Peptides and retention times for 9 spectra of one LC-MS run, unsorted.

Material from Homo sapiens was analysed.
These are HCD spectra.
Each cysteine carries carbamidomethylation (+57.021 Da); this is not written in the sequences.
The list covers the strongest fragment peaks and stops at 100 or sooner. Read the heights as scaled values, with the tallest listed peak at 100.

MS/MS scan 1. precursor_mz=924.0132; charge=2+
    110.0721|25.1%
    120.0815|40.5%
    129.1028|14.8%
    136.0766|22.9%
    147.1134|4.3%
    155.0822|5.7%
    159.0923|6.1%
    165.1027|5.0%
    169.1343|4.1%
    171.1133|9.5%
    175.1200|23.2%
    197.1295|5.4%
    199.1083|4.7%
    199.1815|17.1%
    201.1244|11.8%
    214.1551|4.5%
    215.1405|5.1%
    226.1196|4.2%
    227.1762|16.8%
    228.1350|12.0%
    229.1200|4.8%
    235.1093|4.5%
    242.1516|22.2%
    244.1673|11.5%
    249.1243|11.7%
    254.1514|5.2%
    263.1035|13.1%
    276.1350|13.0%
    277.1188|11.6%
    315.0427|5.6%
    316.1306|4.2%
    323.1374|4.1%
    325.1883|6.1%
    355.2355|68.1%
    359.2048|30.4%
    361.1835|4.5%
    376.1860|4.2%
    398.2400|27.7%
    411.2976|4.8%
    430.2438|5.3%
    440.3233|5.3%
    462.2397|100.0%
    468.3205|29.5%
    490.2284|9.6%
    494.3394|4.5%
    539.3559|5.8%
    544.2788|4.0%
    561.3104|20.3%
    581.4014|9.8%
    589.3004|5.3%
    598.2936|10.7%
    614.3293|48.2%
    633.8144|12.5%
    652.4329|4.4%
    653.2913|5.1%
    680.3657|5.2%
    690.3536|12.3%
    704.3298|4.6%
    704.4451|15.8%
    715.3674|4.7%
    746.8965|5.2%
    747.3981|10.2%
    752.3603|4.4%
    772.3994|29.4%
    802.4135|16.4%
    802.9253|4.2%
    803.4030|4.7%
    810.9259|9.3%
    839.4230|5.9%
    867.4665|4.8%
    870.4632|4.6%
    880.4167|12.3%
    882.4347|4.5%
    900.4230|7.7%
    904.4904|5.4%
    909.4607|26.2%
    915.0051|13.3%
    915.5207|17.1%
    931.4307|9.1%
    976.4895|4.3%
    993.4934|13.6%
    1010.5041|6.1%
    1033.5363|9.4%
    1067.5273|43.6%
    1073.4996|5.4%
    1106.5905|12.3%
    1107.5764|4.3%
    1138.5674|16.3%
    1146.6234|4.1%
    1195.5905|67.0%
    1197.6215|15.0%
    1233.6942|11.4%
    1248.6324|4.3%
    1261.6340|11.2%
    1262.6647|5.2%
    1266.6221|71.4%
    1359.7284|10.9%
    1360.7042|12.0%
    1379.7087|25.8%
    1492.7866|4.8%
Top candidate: LLQLLAGAGTHGTPSAPSR (very high)
Matched peaks:
110.0721	imm H
171.1133	int TP-CO
175.1200	y1
199.1083	int TP
199.1815	a2
214.1551	int LQ-CO
227.1762	b2
242.1516	int LQ
355.2355	b3
359.2048	y3
430.2438	y4
440.3233	a4
468.3205	b4
581.4014	b5
589.3004	y13-H2O(2+)
598.2936	y13(2+)
614.3293	y6
633.8144	y14(2+)
652.4329	b6
690.3536	y15(2+)
715.3674	y7
746.8965	y16(2+)
772.3994	y8
802.4135	y17-NH3(2+)
810.9259	y17(2+)
867.4665	y18(2+)
909.4607	y9
915.0051	prec-H2O(2+)
993.4934	y10-NH3
1010.5041	y10
1067.5273	y11
1138.5674	y12
1195.5905	y13
1233.6942	b13
1248.6324	y14-H2O
1266.6221	y14
1379.7087	y15
1492.7866	y16
Retention time: 59.7 min

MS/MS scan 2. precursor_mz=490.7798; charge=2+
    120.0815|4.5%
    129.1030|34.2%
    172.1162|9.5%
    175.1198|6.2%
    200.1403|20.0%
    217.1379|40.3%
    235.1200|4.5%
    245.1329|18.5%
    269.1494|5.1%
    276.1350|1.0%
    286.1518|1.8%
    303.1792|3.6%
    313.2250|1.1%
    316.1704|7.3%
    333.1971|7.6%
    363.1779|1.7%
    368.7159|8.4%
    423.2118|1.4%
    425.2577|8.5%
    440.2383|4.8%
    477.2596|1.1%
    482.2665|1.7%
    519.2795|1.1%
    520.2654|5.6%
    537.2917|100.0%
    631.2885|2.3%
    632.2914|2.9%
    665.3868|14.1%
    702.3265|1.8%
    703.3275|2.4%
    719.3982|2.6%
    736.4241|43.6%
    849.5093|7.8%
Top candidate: MLAKPHQR (very high)
Matched peaks:
175.1198	y1
200.1403	int AK
217.1379	a2
235.1200	int PH
245.1329	b2
269.1494	y4(2+)
286.1518	y2-NH3
303.1792	y2
313.2250	int LAK
316.1704	b3
333.1971	y5(2+)
363.1779	int PHQ
368.7159	y6(2+)
423.2118	y3-NH3
425.2577	y7(2+)
440.2383	y3
482.2665	prec-NH3(2+)
519.2795	y4-H2O
520.2654	y4-NH3
537.2917	y4
665.3868	y5
719.3982	y6-NH3
736.4241	y6
849.5093	y7
Retention time: 25.7 min

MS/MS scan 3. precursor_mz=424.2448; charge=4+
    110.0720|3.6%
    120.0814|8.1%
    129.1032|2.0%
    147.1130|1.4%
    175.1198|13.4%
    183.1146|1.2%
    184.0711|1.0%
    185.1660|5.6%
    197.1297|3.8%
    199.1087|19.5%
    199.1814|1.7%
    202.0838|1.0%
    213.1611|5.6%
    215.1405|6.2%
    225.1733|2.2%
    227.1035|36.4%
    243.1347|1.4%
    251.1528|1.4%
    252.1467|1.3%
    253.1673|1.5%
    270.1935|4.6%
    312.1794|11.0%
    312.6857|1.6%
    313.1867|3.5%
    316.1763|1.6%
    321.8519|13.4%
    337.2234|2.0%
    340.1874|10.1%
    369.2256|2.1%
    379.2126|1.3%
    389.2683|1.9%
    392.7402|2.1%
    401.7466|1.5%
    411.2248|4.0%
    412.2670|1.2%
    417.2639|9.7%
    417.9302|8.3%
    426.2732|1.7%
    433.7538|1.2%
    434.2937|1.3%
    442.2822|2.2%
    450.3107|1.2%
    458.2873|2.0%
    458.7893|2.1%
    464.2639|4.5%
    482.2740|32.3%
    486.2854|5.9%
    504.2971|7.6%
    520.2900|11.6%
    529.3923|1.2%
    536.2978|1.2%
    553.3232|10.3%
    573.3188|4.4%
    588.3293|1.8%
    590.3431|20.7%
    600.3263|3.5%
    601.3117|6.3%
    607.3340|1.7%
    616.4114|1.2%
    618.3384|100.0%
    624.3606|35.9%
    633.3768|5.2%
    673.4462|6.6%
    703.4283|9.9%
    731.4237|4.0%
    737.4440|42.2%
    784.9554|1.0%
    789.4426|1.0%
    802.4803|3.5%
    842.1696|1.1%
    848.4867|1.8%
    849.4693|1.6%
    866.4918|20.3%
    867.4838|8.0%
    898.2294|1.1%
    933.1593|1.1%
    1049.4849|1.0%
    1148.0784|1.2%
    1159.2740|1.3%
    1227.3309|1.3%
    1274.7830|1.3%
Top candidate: RLFSNIPEIAQLHR (very high)
Matched peaks:
110.0720	imm H
120.0814	imm F
175.1198	y1
184.0711	int SN-H2O
199.1087	int PE-CO
202.0838	int SN
215.1405	int EI-CO
227.1035	int PE
243.1347	int EI
251.1528	int LH
253.1673	b2-NH3
270.1935	b2
312.1794	y2
312.6857	y5(2+)
313.1867	int IAQ
321.8519	y8(3+)
340.1874	int IPE
369.2256	y6(2+)
379.2126	int QLH
389.2683	a3
411.2248	int PEIA
417.2639	b3
426.2732	int IAQL
482.2740	y8(2+)
486.2854	b4-H2O
504.2971	b4
536.2978	y4-NH3
553.3232	y4
590.3431	a5
600.3263	b5-H2O
601.3117	b5-NH3
607.3340	y5-NH3
618.3384	b5
624.3606	y5
703.4283	a6
731.4237	b6
737.4440	y6
849.4693	y7-NH3
866.4918	y7
Retention time: 48.5 min

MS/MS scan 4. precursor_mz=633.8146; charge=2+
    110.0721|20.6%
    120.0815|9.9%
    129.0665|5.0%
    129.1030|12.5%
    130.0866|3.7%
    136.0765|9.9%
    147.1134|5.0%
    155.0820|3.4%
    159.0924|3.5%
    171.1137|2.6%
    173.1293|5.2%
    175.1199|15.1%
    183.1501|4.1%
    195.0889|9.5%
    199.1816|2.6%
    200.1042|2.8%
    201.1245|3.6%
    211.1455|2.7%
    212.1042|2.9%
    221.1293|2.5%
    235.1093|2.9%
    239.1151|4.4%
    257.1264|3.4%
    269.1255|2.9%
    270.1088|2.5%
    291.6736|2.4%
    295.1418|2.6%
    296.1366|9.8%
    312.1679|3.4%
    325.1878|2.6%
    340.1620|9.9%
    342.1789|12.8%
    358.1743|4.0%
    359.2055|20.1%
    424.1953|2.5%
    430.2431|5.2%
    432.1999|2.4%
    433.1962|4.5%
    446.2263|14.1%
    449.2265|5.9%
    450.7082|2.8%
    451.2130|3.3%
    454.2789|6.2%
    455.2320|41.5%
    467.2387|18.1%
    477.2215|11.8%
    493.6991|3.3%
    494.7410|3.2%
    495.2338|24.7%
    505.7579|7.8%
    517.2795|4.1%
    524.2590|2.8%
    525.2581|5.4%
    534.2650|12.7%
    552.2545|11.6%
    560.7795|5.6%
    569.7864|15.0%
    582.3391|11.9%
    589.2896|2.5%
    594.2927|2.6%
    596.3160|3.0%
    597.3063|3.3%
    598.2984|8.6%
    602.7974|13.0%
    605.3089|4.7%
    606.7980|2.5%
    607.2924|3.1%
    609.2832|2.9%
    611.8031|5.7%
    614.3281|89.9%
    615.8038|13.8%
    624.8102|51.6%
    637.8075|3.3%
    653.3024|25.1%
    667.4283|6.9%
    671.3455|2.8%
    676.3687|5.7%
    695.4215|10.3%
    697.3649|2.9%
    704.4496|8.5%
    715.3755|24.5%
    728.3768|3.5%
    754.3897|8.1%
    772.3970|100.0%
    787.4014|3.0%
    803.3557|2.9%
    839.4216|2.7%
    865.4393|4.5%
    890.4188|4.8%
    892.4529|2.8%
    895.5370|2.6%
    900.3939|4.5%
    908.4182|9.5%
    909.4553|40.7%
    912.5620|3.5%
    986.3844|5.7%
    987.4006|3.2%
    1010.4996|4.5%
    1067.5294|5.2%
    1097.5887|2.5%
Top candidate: AGAGTHGTPSAPSR (very high)
Matched peaks:
110.0721	imm H
129.0665	b2
175.1199	y1
195.0889	int HG
200.1042	b3
239.1151	b4-H2O
257.1264	b4
296.1366	int GTH
340.1620	b5-H2O
342.1789	y3-NH3
358.1743	b5
359.2055	y3
430.2431	y4
446.2263	y9-H2O(2+)
455.2320	y9(2+)
467.2387	a6
477.2215	b6-H2O
495.2338	b6
505.7579	y10(2+)
517.2795	y5
524.2590	a7
525.2581	y11-H2O(2+)
534.2650	y11(2+)
552.2545	b7
560.7795	y12-H2O(2+)
569.7864	y12(2+)
589.2896	y13-H2O(2+)
596.3160	y6-H2O
597.3063	y6-NH3
598.2984	y13(2+)
614.3281	y6
624.8102	prec-H2O(2+)
653.3024	b8
697.3649	y7-H2O
715.3755	y7
754.3897	y8-H2O
772.3970	y8
890.4188	b11-H2O
908.4182	b11
909.4553	y9
1010.4996	y10
1067.5294	y11
Retention time: 59.6 min

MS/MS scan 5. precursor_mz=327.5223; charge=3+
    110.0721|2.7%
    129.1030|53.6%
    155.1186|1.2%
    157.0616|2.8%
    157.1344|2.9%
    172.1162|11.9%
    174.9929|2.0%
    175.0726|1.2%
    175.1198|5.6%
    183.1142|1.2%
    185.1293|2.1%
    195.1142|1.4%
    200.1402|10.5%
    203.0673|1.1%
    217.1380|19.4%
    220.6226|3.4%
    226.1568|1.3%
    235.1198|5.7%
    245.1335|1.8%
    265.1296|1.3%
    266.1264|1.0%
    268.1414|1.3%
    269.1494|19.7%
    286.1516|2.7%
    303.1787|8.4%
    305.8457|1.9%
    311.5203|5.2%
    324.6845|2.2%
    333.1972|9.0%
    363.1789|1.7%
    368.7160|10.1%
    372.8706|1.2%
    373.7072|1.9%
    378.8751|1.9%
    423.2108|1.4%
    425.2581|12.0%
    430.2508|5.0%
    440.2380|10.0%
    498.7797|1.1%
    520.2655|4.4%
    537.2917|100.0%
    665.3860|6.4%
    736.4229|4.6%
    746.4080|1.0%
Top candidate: MLAKPHQR (very high)
Matched peaks:
110.0721	imm H
157.1344	int LA-CO
175.1198	y1
185.1293	int LA
200.1402	int AK
217.1380	a2
220.6226	y3(2+)
226.1568	int KP
235.1198	int PH
245.1335	b2
266.1264	int HQ
269.1494	y4(2+)
286.1516	y2-NH3
303.1787	y2
324.6845	y5-NH3(2+)
333.1972	y5(2+)
363.1789	int PHQ
368.7160	y6(2+)
423.2108	y3-NH3
425.2581	y7(2+)
440.2380	y3
520.2655	y4-NH3
537.2917	y4
665.3860	y5
736.4229	y6
Retention time: 25.9 min

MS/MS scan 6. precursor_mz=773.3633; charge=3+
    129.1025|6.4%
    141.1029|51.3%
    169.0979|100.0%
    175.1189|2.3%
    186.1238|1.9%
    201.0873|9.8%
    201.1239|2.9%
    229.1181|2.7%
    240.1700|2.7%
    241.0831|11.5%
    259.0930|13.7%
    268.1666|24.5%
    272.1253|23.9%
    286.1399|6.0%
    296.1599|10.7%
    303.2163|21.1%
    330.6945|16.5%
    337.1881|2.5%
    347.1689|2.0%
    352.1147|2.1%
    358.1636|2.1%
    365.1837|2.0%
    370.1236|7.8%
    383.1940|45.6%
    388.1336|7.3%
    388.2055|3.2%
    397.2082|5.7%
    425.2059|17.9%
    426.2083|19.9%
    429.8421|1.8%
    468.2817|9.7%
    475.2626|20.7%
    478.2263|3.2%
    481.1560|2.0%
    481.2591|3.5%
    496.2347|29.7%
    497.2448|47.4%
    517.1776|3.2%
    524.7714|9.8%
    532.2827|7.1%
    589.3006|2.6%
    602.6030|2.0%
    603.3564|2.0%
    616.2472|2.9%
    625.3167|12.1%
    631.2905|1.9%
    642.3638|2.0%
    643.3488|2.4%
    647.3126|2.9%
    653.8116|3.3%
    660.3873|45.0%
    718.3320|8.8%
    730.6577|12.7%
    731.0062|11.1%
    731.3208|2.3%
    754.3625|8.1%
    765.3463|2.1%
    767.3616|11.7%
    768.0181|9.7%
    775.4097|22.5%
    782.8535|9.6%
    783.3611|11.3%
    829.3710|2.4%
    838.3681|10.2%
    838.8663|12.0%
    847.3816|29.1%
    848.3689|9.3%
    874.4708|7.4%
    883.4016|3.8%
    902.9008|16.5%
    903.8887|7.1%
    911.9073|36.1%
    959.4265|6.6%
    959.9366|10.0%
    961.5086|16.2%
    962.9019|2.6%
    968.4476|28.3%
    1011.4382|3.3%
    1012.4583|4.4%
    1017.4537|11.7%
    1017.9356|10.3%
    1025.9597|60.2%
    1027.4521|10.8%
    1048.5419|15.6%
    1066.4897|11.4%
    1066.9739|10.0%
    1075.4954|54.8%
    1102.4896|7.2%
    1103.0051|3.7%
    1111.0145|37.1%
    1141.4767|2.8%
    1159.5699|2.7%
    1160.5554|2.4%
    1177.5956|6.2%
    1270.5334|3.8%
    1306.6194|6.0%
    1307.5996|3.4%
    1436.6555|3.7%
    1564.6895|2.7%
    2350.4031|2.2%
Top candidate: PAVDLEEEEEESSVDGKGDRK (very high)
Matched peaks:
129.1025	y1-H2O
141.1029	a2
169.0979	b2
186.1238	int GK
201.1239	int DL-CO
229.1181	int DL
240.1700	a3
241.0831	int EE-H2O
259.0930	int EE
268.1666	b3
272.1253	int VDG
286.1399	int AVD
303.2163	y2
330.6945	y6(2+)
358.1636	int DLE
365.1837	b4-H2O
370.1236	int EEE-H2O
383.1940	b4
388.1336	int EEE
388.2055	y7(2+)
475.2626	y4
481.2591	y9(2+)
517.1776	int EEEE
524.7714	y10(2+)
589.3006	y11(2+)
603.3564	y5
625.3167	b6
642.3638	y6-H2O
643.3488	y6-NH3
653.8116	y12(2+)
660.3873	y6
718.3320	y13(2+)
754.3625	b7
767.3616	prec-H2O(3+)
775.4097	y7
782.8535	y14(2+)
783.3611	y14(2+) M+1
838.3681	y15-H2O(2+)
838.8663	y15-NH3(2+)
847.3816	y15(2+)
874.4708	y8
883.4016	b8
902.9008	y16-H2O(2+)
911.9073	y16(2+)
959.4265	y17-H2O(2+)
959.9366	y17-NH3(2+)
961.5086	y9
968.4476	y17(2+)
1012.4583	b9
1017.4537	y18-NH3(2+)
1025.9597	y18(2+)
1048.5419	y10
1066.4897	y19-H2O(2+)
1066.9739	y19-NH3(2+)
1075.4954	y19(2+)
1102.4896	y20-NH3(2+)
1111.0145	y20(2+)
1141.4767	b10
1159.5699	y11-H2O
1160.5554	y11-NH3
1177.5956	y11
1270.5334	b11
1306.6194	y12
1564.6895	y14
Retention time: 35.5 min

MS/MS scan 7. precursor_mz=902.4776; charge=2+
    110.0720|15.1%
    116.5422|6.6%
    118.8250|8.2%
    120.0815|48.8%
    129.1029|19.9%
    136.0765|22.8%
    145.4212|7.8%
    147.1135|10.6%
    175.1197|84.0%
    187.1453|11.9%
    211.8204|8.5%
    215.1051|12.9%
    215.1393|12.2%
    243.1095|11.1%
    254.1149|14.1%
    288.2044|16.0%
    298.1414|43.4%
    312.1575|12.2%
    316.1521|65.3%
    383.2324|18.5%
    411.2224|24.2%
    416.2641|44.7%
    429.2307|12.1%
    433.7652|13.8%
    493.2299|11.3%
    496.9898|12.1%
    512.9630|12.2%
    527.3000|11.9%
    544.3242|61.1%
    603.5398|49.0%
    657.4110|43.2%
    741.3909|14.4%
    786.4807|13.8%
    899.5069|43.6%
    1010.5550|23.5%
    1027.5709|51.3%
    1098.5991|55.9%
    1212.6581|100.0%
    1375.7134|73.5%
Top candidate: VDTIYNAQNQLQQLR (very high)
Matched peaks:
136.0765	imm Y
175.1197	y1
187.1453	int TI-CO
215.1051	b2
215.1393	int TI
243.1095	int QN
288.2044	y2
298.1414	b3-H2O
316.1521	b3
411.2224	b4-H2O
416.2641	y3
429.2307	b4
493.2299	int DTIY
527.3000	y4-NH3
544.3242	y4
657.4110	y5
899.5069	y7
1010.5550	y8-NH3
1027.5709	y8
1098.5991	y9
1212.6581	y10
1375.7134	y11
Retention time: 68.7 min

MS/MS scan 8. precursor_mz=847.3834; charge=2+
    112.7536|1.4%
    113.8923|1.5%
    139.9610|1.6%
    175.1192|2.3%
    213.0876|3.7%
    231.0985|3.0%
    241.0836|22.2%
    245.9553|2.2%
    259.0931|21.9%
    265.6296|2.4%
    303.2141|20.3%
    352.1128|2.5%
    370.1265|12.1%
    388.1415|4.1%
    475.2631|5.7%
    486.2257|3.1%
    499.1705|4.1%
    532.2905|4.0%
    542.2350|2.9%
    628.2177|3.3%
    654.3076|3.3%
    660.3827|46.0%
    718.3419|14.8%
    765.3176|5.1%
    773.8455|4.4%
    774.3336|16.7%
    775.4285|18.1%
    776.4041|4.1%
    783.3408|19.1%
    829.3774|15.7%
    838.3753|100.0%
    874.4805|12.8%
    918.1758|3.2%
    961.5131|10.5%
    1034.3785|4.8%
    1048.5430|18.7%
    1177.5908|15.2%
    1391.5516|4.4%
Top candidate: EEEEESSVDGKGDRK (very high)
Matched peaks:
231.0985	a2
241.0836	b2-H2O
259.0931	b2
303.2141	y2
370.1265	b3-H2O
388.1415	b3
475.2631	y4
499.1705	b4-H2O
628.2177	b5-H2O
660.3827	y6
718.3419	y13(2+)
765.3176	b14-H2O(2+)
773.8455	y14-H2O(2+)
774.3336	b14(2+)
838.3753	prec-H2O(2+)
874.4805	y8
961.5131	y9
1034.3785	b9
1048.5430	y10
1177.5908	y11
1391.5516	b13
Retention time: 35.3 min

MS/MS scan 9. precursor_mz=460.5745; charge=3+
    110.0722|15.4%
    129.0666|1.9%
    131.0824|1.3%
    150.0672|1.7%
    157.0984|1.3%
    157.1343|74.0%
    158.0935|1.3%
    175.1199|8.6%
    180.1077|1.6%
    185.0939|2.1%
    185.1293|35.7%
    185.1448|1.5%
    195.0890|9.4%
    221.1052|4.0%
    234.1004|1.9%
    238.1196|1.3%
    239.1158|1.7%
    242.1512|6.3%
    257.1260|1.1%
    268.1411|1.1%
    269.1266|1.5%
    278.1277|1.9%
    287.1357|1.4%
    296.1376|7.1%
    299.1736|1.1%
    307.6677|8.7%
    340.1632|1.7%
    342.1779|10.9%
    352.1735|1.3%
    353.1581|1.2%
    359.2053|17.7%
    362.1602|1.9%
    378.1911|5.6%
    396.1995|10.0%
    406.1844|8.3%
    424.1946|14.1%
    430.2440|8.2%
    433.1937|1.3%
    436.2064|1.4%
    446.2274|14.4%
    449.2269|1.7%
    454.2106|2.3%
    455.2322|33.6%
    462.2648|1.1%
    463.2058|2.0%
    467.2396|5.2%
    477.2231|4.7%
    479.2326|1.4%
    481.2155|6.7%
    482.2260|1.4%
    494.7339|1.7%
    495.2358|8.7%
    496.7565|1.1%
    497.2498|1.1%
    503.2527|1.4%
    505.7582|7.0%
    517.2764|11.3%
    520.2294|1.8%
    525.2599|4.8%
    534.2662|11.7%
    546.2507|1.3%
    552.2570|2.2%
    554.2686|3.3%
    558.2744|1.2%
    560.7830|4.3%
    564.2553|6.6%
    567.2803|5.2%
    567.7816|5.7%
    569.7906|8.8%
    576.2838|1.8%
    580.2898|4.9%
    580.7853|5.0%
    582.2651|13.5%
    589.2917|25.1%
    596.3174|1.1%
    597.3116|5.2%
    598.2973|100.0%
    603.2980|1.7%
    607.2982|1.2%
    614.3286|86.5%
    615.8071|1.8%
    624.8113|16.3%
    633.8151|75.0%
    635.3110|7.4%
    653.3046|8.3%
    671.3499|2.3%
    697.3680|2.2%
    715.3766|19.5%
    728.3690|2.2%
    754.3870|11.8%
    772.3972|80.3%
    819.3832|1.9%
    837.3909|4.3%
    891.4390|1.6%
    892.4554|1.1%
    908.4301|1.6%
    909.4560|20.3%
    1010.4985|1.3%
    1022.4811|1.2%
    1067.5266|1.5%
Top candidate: LAGAGTHGTPSAPSR (very high)
Matched peaks:
110.0722	imm H
129.0666	int AG
157.0984	int PS-CO
157.1343	a2
158.0935	y1-NH3
175.1199	y1
180.1077	y3(2+)
185.0939	int PS
185.1293	b2
195.0890	int HG
221.1052	int TH-H2O
239.1158	int TH
242.1512	b3
257.1260	int AGAG
278.1277	int GTH-H2O
287.1357	int GAGT
296.1376	int GTH
307.6677	y6(2+)
342.1779	y3-NH3
353.1581	int GTHG
359.2053	y3
378.1911	y8-NH3(2+)
430.2440	y4
446.2274	y9-H2O(2+)
455.2322	y9(2+)
496.7565	y10-H2O(2+)
505.7582	y10(2+)
517.2764	y5
525.2599	y11-H2O(2+)
534.2662	y11(2+)
560.7830	y12-H2O(2+)
569.7906	y12(2+)
589.2917	y13-H2O(2+)
596.3174	y6-H2O
598.2973	y13(2+)
603.2980	b14(2+)
614.3286	y6
624.8113	y14-H2O(2+)
633.8151	y14(2+)
697.3680	y7-H2O
715.3766	y7
754.3870	y8-H2O
772.3972	y8
891.4390	y9-H2O
909.4560	y9
1010.4985	y10
1067.5266	y11
Retention time: 21.5 min